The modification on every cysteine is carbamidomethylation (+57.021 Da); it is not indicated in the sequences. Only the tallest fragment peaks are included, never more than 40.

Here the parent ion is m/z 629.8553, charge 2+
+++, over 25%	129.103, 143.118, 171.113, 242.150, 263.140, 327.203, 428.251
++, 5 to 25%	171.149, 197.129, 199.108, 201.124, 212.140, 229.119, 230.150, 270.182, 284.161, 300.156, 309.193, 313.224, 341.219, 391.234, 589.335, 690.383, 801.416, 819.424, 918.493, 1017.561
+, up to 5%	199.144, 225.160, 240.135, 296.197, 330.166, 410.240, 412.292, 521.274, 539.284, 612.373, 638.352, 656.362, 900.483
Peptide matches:
* GIAVVETPTKPF: 0.99
PTMs: none
Explained intensity: 87%
Bonds covered: 8 of 11
Taxon: Caenorhabditis elegans
Neutral mass: 1257.696 Da
Stretches of unproven order: G1-I2, P8-T9, P11-F12
Peak labels: 263.140: y2, 391.234: y3, 589.335: y5, 690.383: y6, 819.424: y7, 918.493: y8, 1017.561: y9, 171.113: b2, 242.150: b3, 341.219: b4, 801.416: y7-H2O, 900.483: y8-H2O, 143.118: a2, 313.224: a4, 171.149: internal VV-CO, 199.108: internal TP, 199.144: internal VV, 201.124: internal VE-CO, 212.140: internal TK-H2O, 229.119: internal VE, 230.150: internal TK, 270.182: internal AVV, 300.156: internal TPT, 309.193: internal PTK-H2O, 327.203: internal PTK, 330.166: internal VET, 428.251: internal TPTK

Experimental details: The sample material stems from Caenorhabditis elegans. Sample conditions: strain: syp-4::ha(ie29); gfp::cosa-1(meIs8); genotype: HA-tagged SYP-4, GFP-tagged COSA-1; material: meiotic nuclei from germline; time: young adult (48 hours after L1); medium: peptone-enriched nematode growth medium with E. coli OP50; treatment: bait: anti-HA antibody (SYP-4::HA); extract: anti-HA immunoprecipitation, in-gel digestion. Digestion was done with chymotrypsin.